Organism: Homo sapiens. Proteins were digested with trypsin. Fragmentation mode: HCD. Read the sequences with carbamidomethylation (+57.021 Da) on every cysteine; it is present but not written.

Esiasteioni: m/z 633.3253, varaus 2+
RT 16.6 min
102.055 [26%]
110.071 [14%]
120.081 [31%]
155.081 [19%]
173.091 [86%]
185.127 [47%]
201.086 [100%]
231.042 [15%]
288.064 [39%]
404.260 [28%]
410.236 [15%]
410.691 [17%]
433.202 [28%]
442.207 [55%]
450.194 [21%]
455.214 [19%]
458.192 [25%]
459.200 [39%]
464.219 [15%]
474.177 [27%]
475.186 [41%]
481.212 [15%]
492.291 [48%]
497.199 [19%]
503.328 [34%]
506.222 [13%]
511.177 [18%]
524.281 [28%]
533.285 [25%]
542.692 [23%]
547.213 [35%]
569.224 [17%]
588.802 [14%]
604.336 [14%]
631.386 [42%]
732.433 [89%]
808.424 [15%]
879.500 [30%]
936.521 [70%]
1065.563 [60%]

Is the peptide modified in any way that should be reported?
No modification to report.

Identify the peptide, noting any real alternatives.
AEEGFTQVTRK [99%]

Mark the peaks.
201.09,b2
732.43,y6
173.09,a2
936.52,y8
1065.56,y9
631.39,y5
503.33,y4
120.08,immonium F
879.50,y7
404.26,y3
524.28,y9-H2O++
102.06,immonium E
533.29,y9++
588.80,y10-H2O++